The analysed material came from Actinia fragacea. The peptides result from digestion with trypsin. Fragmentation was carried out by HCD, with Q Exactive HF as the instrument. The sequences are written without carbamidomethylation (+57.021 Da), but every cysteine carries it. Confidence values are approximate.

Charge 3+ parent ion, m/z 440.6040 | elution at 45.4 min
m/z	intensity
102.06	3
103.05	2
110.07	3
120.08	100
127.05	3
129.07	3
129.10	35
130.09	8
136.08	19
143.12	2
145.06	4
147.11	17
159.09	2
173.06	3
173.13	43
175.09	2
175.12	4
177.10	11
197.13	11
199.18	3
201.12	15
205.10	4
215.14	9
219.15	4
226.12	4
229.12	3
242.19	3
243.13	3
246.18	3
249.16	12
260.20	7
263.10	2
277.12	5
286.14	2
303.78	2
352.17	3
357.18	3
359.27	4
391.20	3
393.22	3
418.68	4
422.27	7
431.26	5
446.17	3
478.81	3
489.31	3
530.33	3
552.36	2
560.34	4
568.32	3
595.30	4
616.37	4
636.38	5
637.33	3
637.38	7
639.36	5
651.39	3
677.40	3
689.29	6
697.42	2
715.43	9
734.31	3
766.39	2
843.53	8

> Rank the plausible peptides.
SLYLKVEQVIK (99%)

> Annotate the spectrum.
ion	m/z
imm(E)	102.06
y1-H2O	129.10
y1-NH3	130.09
imm(Y)	136.08
y1	147.11
a2	173.13
b2	201.12
y2-H2O	242.19
y2	260.20
VEQ internal	357.18
y3	359.27
y7^2	422.27
y8^2	478.81
y9^2	560.34
y5	616.37
y6-H2O	697.42
y6	715.43
y7	843.53